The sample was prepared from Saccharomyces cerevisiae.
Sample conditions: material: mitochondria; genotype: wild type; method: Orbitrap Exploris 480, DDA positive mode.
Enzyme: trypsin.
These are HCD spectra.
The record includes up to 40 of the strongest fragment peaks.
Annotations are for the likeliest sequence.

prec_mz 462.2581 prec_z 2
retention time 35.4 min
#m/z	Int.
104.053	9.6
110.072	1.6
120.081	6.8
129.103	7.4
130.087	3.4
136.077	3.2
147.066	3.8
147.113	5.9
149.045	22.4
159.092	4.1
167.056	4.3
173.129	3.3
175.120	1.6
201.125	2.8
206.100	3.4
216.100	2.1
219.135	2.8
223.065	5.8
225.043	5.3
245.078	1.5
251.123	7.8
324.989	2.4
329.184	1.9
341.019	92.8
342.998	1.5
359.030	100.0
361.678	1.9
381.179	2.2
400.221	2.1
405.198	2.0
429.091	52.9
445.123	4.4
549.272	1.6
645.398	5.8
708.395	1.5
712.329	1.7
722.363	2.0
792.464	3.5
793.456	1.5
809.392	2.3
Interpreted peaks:
- 147.11: y1
- 645.40: y6
- 792.46: y7
- 129.10: y1-H2O
- 130.09: y1-NH3
- 251.12: a2
- 104.05: immonium M
- 120.08: immonium F
Ranked matches: {"MFSQLAVK": "90%"}
Modifications: none | Elemental formula: C42H70N10O11S | Calculated monoisotopic mass: 922.4946 Da | Mass error: +7.6 ppm | Intensity explained: 13% | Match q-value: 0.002 | Protein match: Ribonuclease Z (TRZ1, P36159) | Protein positions: 520-527 | Residues whose order the peaks leave open: S3-V7